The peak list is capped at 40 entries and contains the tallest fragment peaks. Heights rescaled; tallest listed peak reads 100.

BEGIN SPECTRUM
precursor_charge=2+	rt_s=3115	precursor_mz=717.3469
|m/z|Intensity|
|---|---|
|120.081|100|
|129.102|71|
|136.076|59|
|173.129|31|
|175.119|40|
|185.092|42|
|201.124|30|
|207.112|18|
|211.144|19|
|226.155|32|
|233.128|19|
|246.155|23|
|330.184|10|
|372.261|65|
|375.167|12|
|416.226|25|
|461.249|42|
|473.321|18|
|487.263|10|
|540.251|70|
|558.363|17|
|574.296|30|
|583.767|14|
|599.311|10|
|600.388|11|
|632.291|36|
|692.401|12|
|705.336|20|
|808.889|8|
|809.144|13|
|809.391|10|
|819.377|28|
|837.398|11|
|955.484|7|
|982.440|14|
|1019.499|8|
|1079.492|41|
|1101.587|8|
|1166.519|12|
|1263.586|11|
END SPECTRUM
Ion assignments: 175.119 y1 +R | 416.226 y4 +PGS | 487.263 y5 +A | 574.296 y6 +S | 705.336 y7 +M | 819.377 y8 +N | 982.440 y9 +Y | 1079.492 y10 +P | 540.251 y10++ | 1166.519 y11 +S | 583.767 y11++ | 1263.586 y12 +P | 632.291 y12++ | 375.167 int PYN | 136.076 imm Y
Proposed peptide: GLPSPYNMSAPGSR
Certainty: 99%
Other candidates: -
PTMs: none | Elemental formula: C61H96N18O20S | Calculated mass: 1432.6769 Da | Precursor mass error: +1.6 ppm | Source protein: Desmoplakin (Dsp, E9Q557) | Species: Mus musculus | Neutral mass: 1432.679 Da

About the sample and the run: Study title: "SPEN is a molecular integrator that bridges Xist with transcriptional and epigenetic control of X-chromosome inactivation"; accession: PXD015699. The sample was obtained from Mus musculus. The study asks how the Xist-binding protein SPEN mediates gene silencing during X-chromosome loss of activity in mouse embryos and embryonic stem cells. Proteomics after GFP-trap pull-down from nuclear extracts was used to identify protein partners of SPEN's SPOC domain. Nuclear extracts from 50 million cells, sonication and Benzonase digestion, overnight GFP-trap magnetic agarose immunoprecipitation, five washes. The sample: material: nuclear extract; extract: GFP-trap immunoprecipitate. Protease used: trypsin. Run on Q Exactive HF-X, fragmented with HCD.